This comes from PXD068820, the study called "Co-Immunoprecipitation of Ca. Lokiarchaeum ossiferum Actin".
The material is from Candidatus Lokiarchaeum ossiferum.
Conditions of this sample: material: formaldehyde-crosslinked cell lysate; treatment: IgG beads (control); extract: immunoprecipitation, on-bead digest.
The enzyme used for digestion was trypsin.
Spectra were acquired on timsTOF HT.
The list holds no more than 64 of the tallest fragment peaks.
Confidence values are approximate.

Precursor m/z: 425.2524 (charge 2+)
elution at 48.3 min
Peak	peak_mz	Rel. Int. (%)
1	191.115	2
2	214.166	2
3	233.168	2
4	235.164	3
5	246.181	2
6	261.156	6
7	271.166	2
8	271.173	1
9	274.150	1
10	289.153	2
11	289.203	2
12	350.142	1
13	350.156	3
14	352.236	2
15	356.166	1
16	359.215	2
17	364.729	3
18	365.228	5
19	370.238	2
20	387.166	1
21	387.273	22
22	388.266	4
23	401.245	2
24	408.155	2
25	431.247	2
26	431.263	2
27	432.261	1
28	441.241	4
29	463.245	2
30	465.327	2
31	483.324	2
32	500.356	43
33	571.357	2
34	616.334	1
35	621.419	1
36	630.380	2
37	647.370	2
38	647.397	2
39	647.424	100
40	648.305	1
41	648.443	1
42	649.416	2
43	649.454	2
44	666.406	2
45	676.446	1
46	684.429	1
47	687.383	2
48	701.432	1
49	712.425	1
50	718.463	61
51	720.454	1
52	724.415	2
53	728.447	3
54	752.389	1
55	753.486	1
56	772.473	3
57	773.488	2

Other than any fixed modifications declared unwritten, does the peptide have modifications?
No, there is none to report.

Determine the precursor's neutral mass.
Neutral mass: 848.490 Da; formula: (m/z − 1.00728) × 2.

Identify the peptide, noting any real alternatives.
MAFIVLR
P(correct): 95%

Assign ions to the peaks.
y3 +VLR: 387.27
y4 +I: 500.36
y5 +F: 647.42
y6 +A: 718.46
b3 +MAF: 350.16
b4 +I: 463.25
y2-NH3: 271.17
y4-NH3: 483.32
y6-NH3: 701.43

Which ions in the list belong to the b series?
b3 and b4.

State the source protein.
Asparagine--tRNA ligase (NEF87_004514, A0ABY6I088), residues 38 to 44.

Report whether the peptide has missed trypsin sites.
Zero missed sites.

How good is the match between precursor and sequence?
Theoretical m/z 425.2544; mass error -4.7 ppm.